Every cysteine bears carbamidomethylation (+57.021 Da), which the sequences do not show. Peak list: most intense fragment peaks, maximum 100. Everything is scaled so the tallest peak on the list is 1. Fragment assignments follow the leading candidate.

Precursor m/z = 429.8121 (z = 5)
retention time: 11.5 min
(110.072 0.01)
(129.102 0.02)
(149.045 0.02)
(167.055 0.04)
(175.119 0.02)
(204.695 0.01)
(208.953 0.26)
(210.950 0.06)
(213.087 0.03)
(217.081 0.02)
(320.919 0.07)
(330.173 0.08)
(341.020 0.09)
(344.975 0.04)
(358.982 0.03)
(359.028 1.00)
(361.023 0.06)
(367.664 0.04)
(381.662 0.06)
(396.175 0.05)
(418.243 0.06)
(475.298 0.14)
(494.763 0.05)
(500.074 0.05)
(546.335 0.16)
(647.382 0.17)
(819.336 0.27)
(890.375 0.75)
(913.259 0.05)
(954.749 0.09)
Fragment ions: y(4) at 475.298, y(5) at 546.335, y(6) at 647.382, y(9)^3+ at 330.173, b(7)^2+ at 381.662, b(8) at 819.336, b(9) at 890.375, y(1)-18 at 129.102, int PD at 213.087, Imm-H at 110.072
Possible peptides:
1. ADSHDVHGAPLGPDETAATRK | highly likely
PTMs: none; Calculated monoisotopic mass: 2144.0247 Da; Precursor error: -0.3 ppm; Share of listed intensity explained: 44%; Bonds covered: 7 of 20; Protein: transketolase (CHLRE_02g080200v5, A8IAN1); Location: 309-329; Protein's organism: Chlamydomonas reinhardtii; Precursor neutral mass: 2144.024 Da; Order not shown by the fragments: A1-H7, P10-G12, P13-E15, A18-K21

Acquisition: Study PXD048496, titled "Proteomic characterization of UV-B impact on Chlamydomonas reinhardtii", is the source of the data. Organism: Chlamydomonas reinhardtii. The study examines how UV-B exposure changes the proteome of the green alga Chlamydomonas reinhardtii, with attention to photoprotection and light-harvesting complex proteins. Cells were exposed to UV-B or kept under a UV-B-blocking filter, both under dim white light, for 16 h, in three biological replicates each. Experimental condition: material: cells, membrane-enriched pellet; treatment: control (UV-B blocked); time: 16 h; medium: High Salt Medium. Digested with trypsin. Instrument of acquisition: Q Exactive HF.